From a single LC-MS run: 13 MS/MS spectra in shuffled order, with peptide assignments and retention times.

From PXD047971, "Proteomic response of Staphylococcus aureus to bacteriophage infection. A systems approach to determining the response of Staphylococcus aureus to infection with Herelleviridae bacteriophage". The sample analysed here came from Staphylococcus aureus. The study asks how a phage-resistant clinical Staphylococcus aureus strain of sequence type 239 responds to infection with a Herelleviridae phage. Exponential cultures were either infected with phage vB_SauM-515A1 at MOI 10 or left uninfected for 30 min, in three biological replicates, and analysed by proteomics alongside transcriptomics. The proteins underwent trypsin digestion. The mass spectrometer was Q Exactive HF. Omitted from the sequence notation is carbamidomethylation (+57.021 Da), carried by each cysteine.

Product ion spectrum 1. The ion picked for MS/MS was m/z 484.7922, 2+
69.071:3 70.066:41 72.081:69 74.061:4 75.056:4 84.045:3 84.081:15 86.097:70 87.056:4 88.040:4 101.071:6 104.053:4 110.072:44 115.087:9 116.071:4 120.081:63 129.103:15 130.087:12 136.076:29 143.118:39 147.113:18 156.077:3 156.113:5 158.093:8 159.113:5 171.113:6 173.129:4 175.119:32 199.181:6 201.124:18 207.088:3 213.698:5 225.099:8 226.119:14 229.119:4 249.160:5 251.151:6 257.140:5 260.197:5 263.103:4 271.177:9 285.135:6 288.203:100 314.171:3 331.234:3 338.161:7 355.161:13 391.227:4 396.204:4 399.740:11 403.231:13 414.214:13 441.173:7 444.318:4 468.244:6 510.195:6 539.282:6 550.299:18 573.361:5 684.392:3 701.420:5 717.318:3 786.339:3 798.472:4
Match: GIPQELALK - secure
Interpreted peaks: immonium P at 70.066 | immonium E-H2O at 84.045 | immonium K-NH3 at 84.081 | immonium L/I at 86.097 | immonium Q at 101.071 | y1-H2O at 129.103 | y1-NH3 at 130.087 | a2 at 143.118 | y1 at 147.113 | b2 at 171.113 | y2 at 260.197 | internal ELA at 314.171 | y3 at 331.234 | internal PQE at 355.161 | y7-NH3++ at 391.227 | y7++ at 399.740 | y4 at 444.318 | internal IPQE at 468.244 | internal PQELA at 539.282 | y5 at 573.361 | y6-NH3 at 684.392 | y6 at 701.420 | y7 at 798.472
Looks chimeric with: YIHSTDSVFDIR, charge 3, m/z 484.91; its peaks: y1 at 175.119 | y2 at 288.203 | y3 at 403.231 | b3 at 414.214 | y4 at 550.299 | b6 at 717.318
Elution time: 68.1 minutes

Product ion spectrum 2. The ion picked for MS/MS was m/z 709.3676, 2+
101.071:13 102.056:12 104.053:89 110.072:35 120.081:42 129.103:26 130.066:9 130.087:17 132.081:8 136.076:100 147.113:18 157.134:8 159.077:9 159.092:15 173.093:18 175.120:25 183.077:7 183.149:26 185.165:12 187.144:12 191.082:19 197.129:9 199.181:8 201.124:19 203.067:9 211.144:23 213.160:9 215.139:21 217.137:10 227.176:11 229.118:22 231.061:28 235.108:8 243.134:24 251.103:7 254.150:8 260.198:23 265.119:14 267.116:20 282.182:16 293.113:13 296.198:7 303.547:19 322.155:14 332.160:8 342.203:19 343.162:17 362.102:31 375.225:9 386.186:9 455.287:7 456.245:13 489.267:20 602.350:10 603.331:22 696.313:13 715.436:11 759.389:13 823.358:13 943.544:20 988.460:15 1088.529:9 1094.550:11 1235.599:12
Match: DDMIEVLINDLK - secure
Interpreted peaks: immonium E at 102.056 | immonium M at 104.053 | y1-H2O at 129.103 | y1-NH3 at 130.087 | y1 at 147.113 | a2 at 203.067 | b2 at 231.061 | y2 at 260.198 | internal IEV at 342.203 | internal IND at 343.162 | b3 at 362.102 | y3 at 375.225 | internal IEVL at 455.287 | internal LIND at 456.245 | y4 at 489.267 | y5 at 602.350 | y6 at 715.436 | y8 at 943.544
Elution time: 121.8 minutes

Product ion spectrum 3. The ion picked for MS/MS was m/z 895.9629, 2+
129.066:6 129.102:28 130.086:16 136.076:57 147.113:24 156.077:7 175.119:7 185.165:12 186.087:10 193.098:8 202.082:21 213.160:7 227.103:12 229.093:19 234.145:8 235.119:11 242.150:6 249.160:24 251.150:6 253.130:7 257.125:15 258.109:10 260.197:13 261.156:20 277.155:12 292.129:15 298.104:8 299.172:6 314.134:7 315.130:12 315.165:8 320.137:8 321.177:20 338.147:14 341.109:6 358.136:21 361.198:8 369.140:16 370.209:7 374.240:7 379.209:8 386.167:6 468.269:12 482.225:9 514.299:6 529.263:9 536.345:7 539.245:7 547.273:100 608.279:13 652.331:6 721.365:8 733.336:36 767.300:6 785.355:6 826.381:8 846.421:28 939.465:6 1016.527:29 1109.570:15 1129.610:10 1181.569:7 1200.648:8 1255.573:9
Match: NNEIHIQQYDYLLK - probable
Interpreted peaks: y1-H2O at 129.102 | y1-NH3 at 130.086 | immonium Y at 136.076 | y1 at 147.113 | b2 at 229.093 | y2 at 260.197 | b3-NH3 at 341.109 | b3 at 358.136 | internal IQQ at 370.209 | internal HIQ at 379.209 | y4 at 536.345 | b5 at 608.279 | b6 at 721.365 | b10 at 1255.573
Elution time: 78.0 minutes

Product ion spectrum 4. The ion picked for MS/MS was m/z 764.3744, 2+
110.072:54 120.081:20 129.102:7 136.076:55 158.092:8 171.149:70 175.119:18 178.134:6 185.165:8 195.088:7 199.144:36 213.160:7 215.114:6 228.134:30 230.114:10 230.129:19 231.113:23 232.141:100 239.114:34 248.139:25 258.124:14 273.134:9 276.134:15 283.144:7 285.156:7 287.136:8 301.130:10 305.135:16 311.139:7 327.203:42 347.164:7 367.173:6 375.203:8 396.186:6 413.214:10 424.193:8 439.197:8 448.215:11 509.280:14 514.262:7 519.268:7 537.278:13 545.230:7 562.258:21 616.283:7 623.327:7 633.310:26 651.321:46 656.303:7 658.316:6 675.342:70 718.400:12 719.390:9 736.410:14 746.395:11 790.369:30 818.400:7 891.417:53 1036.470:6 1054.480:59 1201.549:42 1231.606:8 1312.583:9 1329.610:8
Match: VVQFYTDLNTDGR - secure
Interpreted peaks: immonium F at 120.081 | immonium Y at 136.076 | y1-NH3 at 158.092 | a2 at 171.149 | y1 at 175.119 | b2 at 199.144 | y2-NH3 at 215.114 | internal VQ at 228.134 | y2 at 232.141 | internal QF-CO at 248.139 | internal QF at 276.134 | internal FY-CO at 283.144 | internal FY at 311.139 | b3 at 327.203 | y3 at 347.164 | internal VQF at 375.203 | internal QFY at 439.197 | y4 at 448.215 | y5-NH3 at 545.230 | y5 at 562.258 | y11-H2O++ at 656.303 | y6-NH3 at 658.316 | y6 at 675.342 | y7 at 790.369 | y8 at 891.417 | y9-H2O at 1036.470 | y9 at 1054.480 | y10 at 1201.549 | y11-NH3 at 1312.583 | y11 at 1329.610
Elution time: 73.2 minutes

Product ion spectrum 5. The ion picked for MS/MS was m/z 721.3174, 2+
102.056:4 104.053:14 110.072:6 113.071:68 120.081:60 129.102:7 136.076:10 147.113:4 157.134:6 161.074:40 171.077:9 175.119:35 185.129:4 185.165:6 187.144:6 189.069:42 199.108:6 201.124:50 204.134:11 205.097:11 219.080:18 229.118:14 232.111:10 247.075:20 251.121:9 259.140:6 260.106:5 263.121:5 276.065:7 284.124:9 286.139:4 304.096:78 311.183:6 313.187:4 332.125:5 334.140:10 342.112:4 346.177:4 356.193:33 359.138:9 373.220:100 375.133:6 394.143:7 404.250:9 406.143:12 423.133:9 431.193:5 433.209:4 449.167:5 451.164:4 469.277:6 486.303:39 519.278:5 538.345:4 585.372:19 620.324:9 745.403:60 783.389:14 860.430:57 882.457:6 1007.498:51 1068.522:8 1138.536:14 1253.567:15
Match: GMDMFDCVLPTR - secure
Interpreted peaks: immonium M at 104.053 | immonium F at 120.081 | a2 at 161.074 | y1 at 175.119 | b2 at 189.069 | internal PT at 199.108 | internal MD-CO at 219.080 | internal CV-CO at 232.111 | internal MD at 247.075 | y2-NH3 at 259.140 | internal CV at 260.106 | internal DC at 276.065 | b3 at 304.096 | y3-NH3 at 356.193 | y3 at 373.220 | internal DCV at 375.133 | internal DMF at 394.143 | internal FDC at 423.133 | y4-NH3 at 469.277 | y4 at 486.303 | y5 at 585.372 | y6 at 745.403 | y7 at 860.430 | y8 at 1007.498 | y9 at 1138.536 | y10 at 1253.567
Elution time: 90.7 minutes

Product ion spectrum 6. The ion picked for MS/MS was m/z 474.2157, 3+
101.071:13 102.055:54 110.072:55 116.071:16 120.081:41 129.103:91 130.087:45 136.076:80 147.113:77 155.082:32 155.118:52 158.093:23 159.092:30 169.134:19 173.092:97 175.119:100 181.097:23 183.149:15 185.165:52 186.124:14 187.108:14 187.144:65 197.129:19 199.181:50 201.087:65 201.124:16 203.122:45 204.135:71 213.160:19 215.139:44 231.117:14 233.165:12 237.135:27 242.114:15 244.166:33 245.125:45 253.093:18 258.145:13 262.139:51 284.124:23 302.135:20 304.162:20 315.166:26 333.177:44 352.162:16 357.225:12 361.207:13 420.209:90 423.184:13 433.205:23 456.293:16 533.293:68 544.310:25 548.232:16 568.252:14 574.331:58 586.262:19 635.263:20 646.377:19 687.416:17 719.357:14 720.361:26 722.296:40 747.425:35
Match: VHDSFISSDEER - secure
Interpreted peaks: immonium E at 102.055 | immonium H at 110.072 | immonium F at 120.081 | y1-NH3 at 158.093 | y1 at 175.119 | b2 at 237.135 | y2 at 304.162 | b3 at 352.162 | y3 at 433.205 | y4 at 548.232 | b5-H2O at 568.252 | b5 at 586.262 | y5 at 635.263 | y6 at 722.296
Elution time: 46.5 minutes

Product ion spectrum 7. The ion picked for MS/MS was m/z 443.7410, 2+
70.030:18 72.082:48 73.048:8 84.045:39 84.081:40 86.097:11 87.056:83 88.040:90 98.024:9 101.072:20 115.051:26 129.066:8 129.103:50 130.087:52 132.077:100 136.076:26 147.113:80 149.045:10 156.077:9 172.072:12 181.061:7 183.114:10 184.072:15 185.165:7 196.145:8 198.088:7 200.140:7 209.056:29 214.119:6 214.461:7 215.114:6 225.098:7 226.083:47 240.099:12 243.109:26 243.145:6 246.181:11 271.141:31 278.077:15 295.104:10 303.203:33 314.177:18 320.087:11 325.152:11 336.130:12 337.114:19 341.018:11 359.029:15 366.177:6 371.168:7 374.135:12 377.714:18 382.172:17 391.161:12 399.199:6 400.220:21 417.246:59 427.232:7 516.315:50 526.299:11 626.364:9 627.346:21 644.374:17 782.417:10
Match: NQQVNGVK - secure
Interpreted peaks: immonium V at 72.082 | immonium Q-NH3 at 84.045 | immonium K-NH3 at 84.081 | a1 at 87.056 | immonium Q at 101.072 | y1-H2O at 129.103 | y1-NH3 at 130.087 | y1 at 147.113 | internal NG at 172.072 | internal VN at 214.119 | a2 at 215.114 | b2-H2O at 225.098 | b2-NH3 at 226.083 | b2 at 243.109 | y2 at 246.181 | internal VNG at 271.141 | y3 at 303.203 | y6-NH3++ at 314.177 | b3 at 371.168 | internal QVNG at 399.199 | y4-NH3 at 400.220 | y4 at 417.246 | y5 at 516.315 | y6-NH3 at 627.346 | y6 at 644.374
Elution time: 29.9 minutes

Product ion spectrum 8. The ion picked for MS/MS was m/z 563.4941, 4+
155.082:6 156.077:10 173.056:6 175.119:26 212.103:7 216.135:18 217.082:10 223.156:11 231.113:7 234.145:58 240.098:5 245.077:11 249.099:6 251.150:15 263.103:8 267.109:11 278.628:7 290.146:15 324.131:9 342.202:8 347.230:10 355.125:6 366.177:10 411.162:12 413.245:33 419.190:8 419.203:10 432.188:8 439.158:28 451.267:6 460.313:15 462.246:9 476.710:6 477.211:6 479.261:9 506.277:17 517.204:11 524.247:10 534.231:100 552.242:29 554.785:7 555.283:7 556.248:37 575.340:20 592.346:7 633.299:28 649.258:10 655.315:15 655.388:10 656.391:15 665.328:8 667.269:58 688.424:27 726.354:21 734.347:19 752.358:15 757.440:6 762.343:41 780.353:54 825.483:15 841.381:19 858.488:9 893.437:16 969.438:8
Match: RFDDVEFDEEQDAVHEDR - secure
Interpreted peaks: y1 at 175.119 | y4++ at 278.628 | y2 at 290.146 | internal VHE at 366.177 | y3 at 419.190 | b3 at 419.203 | y8-NH3++ at 476.710 | y8-NH3++ isotope at 477.211 | b4-NH3 at 517.204 | b4 at 534.231 | y4 at 556.248 | b5 at 633.299 | y5 at 655.315 | y6 at 726.354 | a6 at 734.347 | b6 at 762.343 | y7 at 841.381 | y8 at 969.438
Elution time: 61.5 minutes

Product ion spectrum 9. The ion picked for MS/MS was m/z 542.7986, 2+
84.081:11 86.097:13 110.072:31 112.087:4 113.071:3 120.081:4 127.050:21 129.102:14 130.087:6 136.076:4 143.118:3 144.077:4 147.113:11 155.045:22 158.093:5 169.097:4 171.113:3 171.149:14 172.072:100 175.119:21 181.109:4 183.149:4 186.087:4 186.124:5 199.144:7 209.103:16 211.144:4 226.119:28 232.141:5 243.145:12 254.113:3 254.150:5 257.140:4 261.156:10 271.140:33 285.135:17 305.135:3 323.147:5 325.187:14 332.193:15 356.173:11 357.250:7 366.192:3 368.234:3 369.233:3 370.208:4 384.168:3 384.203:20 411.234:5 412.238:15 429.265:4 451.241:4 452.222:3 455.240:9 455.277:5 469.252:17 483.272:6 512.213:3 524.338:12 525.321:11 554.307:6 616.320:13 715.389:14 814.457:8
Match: GNVVVFHANK - secure
Interpreted peaks: immonium K-NH3 at 84.081 | immonium H at 110.072 | immonium F at 120.081 | y1-H2O at 129.102 | y1-NH3 at 130.087 | a2 at 144.077 | y1 at 147.113 | b2-NH3 at 155.045 | internal AN-CO at 158.093 | internal VV-CO at 171.149 | b2 at 172.072 | internal HA-CO at 181.109 | internal AN at 186.087 | internal VV at 199.144 | internal HA at 209.103 | a3 at 243.145 | b3-NH3 at 254.113 | internal FH-CO at 257.140 | y2 at 261.156 | b3 at 271.140 | internal FH at 285.135 | internal HAN at 323.147 | y3 at 332.193 | internal FHA at 356.173 | b4 at 370.208 | internal VFH at 384.203 | y4-H2O at 451.241 | y4-NH3 at 452.222 | internal VFHA at 455.240 | y4 at 469.252 | internal VVFH at 483.272 | y5 at 616.320 | y6 at 715.389 | y7 at 814.457
Elution time: 44.7 minutes

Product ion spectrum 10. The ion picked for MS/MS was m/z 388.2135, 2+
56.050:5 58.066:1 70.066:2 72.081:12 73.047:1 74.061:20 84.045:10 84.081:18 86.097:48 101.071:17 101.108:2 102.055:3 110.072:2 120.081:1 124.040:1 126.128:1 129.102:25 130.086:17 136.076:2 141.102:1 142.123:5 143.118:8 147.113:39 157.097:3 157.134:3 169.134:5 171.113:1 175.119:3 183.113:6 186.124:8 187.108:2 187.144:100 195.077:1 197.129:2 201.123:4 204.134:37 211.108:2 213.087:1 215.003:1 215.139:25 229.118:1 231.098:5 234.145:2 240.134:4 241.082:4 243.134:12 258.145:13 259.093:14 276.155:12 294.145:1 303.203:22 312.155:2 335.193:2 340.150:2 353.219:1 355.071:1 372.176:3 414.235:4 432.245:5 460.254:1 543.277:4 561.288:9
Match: TLEEVGK - secure
Interpreted peaks: immonium V at 72.081 | a1 at 74.061 | immonium E-H2O at 84.045 | immonium K-NH3 at 84.081 | immonium L/I at 86.097 | immonium K at 101.108 | immonium E at 102.055 | y1-H2O at 129.102 | y1-NH3 at 130.086 | y1 at 147.113 | internal VG at 157.097 | y2-H2O at 186.124 | y2-NH3 at 187.108 | a2 at 187.144 | b2-H2O at 197.129 | internal EV-CO at 201.123 | y2 at 204.134 | internal EV-H2O at 211.108 | b2 at 215.139 | internal EV at 229.118 | internal EE-CO at 231.098 | internal EE-H2O at 241.082 | internal LE at 243.134 | internal EE at 259.093 | y3 at 303.203 | internal LEE at 372.176 | y4-H2O at 414.235 | y4 at 432.245 | y5-H2O at 543.277 | y5 at 561.288
Elution time: 37.8 minutes

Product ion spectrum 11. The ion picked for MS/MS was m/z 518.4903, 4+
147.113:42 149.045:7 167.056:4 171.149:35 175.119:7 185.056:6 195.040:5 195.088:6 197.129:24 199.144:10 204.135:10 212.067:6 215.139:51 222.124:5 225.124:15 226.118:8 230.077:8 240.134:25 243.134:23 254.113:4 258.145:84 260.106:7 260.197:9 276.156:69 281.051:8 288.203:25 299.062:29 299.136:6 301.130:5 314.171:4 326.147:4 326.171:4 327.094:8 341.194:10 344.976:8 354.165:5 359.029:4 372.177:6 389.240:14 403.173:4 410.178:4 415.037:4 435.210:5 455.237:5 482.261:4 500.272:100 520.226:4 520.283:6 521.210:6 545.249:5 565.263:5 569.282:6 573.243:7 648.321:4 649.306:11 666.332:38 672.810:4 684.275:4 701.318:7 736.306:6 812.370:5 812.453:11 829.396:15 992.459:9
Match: VVDNNQGGGTHYYPNNHGK - secure
Interpreted peaks: y1 at 147.113 | a2 at 171.149 | b2 at 199.144 | y2 at 204.135 | b3 at 314.171 | internal PNN at 326.147 | y3 at 341.194 | y4 at 455.237 | internal PNNHG at 520.226 | y9++ at 565.263 | y5 at 569.282 | y6-NH3 at 649.306 | y6 at 666.332 | y12++ at 672.810 | y13++ at 701.318 | y7-NH3 at 812.370 | y7 at 829.396 | y8 at 992.459
Elution time: 35.9 minutes

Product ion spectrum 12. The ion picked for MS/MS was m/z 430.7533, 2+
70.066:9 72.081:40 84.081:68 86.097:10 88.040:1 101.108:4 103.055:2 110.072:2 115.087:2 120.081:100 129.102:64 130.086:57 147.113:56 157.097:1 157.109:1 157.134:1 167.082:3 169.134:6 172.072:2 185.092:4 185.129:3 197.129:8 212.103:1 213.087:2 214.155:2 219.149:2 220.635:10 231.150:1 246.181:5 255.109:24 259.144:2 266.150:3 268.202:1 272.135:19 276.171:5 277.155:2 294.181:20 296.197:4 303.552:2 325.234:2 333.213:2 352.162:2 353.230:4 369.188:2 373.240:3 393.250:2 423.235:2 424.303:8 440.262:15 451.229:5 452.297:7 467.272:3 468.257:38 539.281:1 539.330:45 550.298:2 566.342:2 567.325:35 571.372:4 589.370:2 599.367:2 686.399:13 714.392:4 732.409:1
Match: DRPVVFK - secure
Interpreted peaks: immonium P at 70.066 | immonium V at 72.081 | immonium K-NH3 at 84.081 | a1 at 88.040 | immonium K at 101.108 | immonium F at 120.081 | y1-H2O at 129.102 | y1-NH3 at 130.086 | y1 at 147.113 | internal PV-CO at 169.134 | internal PV at 197.129 | b2-NH3 at 255.109 | b2 at 272.135 | y2-H2O at 276.171 | y2-NH3 at 277.155 | y2 at 294.181 | internal PVV at 296.197 | b3-NH3 at 352.162 | internal RPV at 353.230 | b3 at 369.188 | y6++ at 373.240 | y3 at 393.250 | a4 at 440.262 | b4-NH3 at 451.229 | internal RPVV at 452.297 | b4 at 468.257 | a5 at 539.330 | b5-NH3 at 550.298 | b5 at 567.325 | y5 at 589.370 | a6 at 686.399 | b6 at 714.392
Elution time: 44.2 minutes

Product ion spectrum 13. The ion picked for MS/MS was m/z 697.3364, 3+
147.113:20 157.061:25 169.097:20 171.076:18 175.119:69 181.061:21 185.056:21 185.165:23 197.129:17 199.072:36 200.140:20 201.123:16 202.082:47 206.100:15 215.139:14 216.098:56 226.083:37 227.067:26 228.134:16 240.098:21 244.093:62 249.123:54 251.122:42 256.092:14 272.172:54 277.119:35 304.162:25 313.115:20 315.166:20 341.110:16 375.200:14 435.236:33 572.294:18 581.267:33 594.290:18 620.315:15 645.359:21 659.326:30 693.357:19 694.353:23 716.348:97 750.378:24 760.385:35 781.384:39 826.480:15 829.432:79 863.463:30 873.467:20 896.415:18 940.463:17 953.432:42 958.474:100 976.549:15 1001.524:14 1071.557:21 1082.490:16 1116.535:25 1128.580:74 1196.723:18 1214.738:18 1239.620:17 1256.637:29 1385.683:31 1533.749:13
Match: NESNLFEQGIELGSHYPR - secure
Interpreted peaks: y1 at 175.119 | internal NL-CO at 200.140 | internal SN at 202.082 | a2 at 216.098 | b2-H2O at 226.083 | b2-NH3 at 227.067 | internal NL at 228.134 | b2 at 244.093 | internal FE-CO at 249.123 | y2 at 272.172 | internal FE at 277.119 | b3-H2O at 313.115 | internal SNL at 315.166 | internal NLF at 375.200 | y3 at 435.236 | y4 at 572.294 | y11-NH3++ at 620.315 | y5 at 659.326 | y6 at 716.348 | y7 at 829.432 | y8-H2O at 940.463 | y8 at 958.474 | y9 at 1071.557 | y10 at 1128.580 | y11-NH3 at 1239.620 | y11 at 1256.637 | y12 at 1385.683
Looks chimeric with: MFDQLDIVEER, charge 2, m/z 697.83; its peaks: y2 at 304.162 | y5 at 645.359 | y6 at 760.385 | y7 at 873.467 | y8 at 1001.524
Elution time: 85.0 minutes